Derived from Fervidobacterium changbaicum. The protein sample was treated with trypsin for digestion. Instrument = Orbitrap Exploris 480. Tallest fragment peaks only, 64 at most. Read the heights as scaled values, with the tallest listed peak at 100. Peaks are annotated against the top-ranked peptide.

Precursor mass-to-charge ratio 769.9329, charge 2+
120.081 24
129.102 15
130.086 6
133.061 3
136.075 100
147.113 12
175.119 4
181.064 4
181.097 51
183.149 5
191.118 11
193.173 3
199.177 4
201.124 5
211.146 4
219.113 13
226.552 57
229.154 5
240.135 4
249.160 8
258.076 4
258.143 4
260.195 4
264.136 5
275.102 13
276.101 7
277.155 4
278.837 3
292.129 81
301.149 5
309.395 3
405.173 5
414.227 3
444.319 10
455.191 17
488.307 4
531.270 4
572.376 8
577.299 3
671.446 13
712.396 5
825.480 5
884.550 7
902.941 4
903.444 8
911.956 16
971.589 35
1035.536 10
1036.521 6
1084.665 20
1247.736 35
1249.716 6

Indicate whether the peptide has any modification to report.
No modifications to list.

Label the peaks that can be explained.
136.075: imm(Y), 292.129: b2, 971.589: y9, 1247.736: y11, 1084.665: y10, 455.191: b3, 129.102: y1-H2O, 275.102: b2-NH3, 671.446: y6, 147.113: y1, 444.319: y4, 249.160: YI-CO internal, 572.376: y5, 884.550: y8, 130.086: y1-NH3, 264.136: a2, 201.124: IS internal, 301.149: SNV internal, 260.195: y2, 277.155: YI internal

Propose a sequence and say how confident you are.
  YQYISNVVQLAIK: 99%

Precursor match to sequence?
The error is +0.5 ppm, given a calculated m/z of 769.9325.